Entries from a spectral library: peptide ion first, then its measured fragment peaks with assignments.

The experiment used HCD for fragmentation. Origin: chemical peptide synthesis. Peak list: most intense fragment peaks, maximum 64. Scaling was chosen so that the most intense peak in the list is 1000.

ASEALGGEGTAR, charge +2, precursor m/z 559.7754
[102.055,14] <imm(E)>
[131.082,18] <a2>
[141.066,27] <b2-H2O>
[159.077,73] <b2>
[175.119,16] <y1>
[199.072,11] <SE-H2O internal>
[201.087,54] <EA internal>
[217.082,13] <SE internal>
[230.113,43] <GTA internal>
[246.156,12] <y2>
[256.166,11]
[270.108,121] <b3-H2O>
[288.119,145] <b3>
[296.161,15]
[317.146,11]
[331.161,18] <a4>
[341.146,51] <b4-H2O>
[347.204,11] <y3>
[359.156,271] <b4>
[365.182,10]
[380.701,33] <y8²⁺>
[383.193,28]
[401.203,34] <SEAL internal>
[404.225,75] <y4>
[416.218,11] <y9²⁺>
[426.232,11]
[427.217,37]
[444.245,96] <a5>
[454.229,101] <b5-H2O>
[472.240,156] <b5>
[480.741,46] <y10²⁺>
[501.268,10] <a6>
[511.251,23] <b6-H2O>
[524.257,21] <y11²⁺>
[527.807,11]
[529.262,32] <b6>
[533.268,37] <y5>
[541.764,15]
[542.329,13]
[543.312,21]
[550.259,17]
[550.769,84] <prec-H2O²⁺>
[590.289,185] <y6>
[629.300,16] <y7-H2O>
[647.311,1000] <y7>
[715.324,13] <b8>
[760.395,335] <y8>
[801.374,17]
[831.432,185] <y9>
[888.406,33]
[960.474,42] <y10>
Chance of being right: 0.99